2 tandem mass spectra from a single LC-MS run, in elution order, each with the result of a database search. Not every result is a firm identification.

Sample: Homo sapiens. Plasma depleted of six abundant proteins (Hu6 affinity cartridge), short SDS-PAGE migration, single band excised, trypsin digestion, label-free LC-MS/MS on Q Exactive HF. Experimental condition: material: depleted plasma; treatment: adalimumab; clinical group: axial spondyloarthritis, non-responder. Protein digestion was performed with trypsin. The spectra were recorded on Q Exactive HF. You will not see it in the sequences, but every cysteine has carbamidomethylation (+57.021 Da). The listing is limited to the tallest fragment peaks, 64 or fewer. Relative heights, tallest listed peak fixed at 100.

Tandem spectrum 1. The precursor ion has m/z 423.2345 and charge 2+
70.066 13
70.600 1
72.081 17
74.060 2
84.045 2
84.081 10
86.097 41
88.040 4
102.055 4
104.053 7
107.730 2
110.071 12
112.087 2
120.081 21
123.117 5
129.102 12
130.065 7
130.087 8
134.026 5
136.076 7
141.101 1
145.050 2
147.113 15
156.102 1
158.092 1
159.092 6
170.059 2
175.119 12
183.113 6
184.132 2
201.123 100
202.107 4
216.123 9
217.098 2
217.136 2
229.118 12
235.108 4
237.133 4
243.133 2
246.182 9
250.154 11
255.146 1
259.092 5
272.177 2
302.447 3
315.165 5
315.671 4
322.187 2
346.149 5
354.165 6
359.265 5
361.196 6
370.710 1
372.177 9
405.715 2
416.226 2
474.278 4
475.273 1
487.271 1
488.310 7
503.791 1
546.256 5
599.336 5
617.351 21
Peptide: DLEELVK 80% / other 20%
Observed mass: 844.454 Da
Annotation: 72.081 = imm. V, 84.045 = imm. E-H2O, 84.081 = imm. K-NH3, 86.097 = imm. L/I, 88.040 = a1, 102.055 = imm. E, 129.102 = y1-H2O, 130.087 = y1-NH3, 147.113 = y1, 201.123 = a2, 229.118 = b2, 243.133 = internal LE, 246.182 = y2, 259.092 = internal EE, 354.165 = internal LEE-H2O, 359.265 = y3, 372.177 = internal LEE, 488.310 = y4, 599.336 = y5-H2O, 617.351 = y5

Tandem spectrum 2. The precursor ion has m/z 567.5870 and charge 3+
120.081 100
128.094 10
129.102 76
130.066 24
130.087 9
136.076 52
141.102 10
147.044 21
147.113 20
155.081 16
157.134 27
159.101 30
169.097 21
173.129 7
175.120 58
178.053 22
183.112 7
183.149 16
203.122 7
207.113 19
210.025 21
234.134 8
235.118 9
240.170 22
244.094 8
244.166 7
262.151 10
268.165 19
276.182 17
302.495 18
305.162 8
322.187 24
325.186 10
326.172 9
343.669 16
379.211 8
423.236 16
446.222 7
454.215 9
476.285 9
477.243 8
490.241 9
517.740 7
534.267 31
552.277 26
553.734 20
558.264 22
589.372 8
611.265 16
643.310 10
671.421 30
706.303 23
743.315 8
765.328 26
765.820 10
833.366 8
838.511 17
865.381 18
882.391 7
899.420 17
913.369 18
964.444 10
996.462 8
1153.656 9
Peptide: not identified
Observed mass: 1699.739 Da